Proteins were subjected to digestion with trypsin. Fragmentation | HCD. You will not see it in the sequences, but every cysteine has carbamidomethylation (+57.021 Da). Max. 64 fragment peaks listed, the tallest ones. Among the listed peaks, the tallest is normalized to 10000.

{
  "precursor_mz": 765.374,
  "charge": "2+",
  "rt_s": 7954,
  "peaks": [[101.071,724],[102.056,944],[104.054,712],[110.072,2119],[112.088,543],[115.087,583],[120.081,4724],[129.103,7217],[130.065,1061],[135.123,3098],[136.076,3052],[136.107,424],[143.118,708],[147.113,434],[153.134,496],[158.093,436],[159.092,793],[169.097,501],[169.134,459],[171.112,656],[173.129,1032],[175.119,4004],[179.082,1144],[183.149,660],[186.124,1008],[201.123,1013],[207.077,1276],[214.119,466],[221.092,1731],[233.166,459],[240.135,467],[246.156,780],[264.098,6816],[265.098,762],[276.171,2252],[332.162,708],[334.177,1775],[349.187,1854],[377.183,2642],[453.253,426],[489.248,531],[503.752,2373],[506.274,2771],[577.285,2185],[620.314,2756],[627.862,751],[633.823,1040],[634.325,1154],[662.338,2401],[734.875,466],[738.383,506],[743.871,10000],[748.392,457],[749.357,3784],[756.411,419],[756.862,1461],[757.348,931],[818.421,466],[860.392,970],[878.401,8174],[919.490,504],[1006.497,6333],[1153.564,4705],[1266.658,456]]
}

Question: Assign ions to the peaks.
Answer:
- 175.119: y1 +R
- 246.156: y2 +A
- 506.274: y4 +PY
- 620.314: y5 +N
- 749.357: y6 +E
- 878.401: y7 +E
- 1006.497: y8 +K
- 503.752: y8^2+
- 1153.564: y9 +F
- 577.285: y9^2+
- 1266.658: y10 +L
- 633.823: y10^2+
- 662.338: y11^2+ +G
- 207.077: b1 +[Carbamyl]-Y
- 264.098: b2 +G
- 377.183: b3 +L
- 158.093: y1-NH3
- 489.248: y4-NH3
- 860.392: y7-H2O
- 179.082: a1
- 349.187: a3
- 756.862: precursor-NH3^2+
- 143.118: GL-CO internal
- 171.112: GL internal
- 276.171: FK internal
- 332.162: PYA internal
- 102.056: immonium E
- 112.088: immonium R-NH3
- 120.081: immonium F
- 136.076: immonium Y
- 634.325: y10^2+ isotope

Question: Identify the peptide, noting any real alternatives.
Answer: [Carbamyl]-YGLFKEENPYAR, 99%

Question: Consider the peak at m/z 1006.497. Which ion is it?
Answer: m/z 1006.497 represents y8, namely the last 8 residues (KEENPYAR), charge 1+.

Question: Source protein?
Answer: Pituitary tumor-transforming gene 1 protein-interacting protein (PTTG1IP, P53801), residues 165 to 176.

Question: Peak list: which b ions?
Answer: b1, b2 and b3.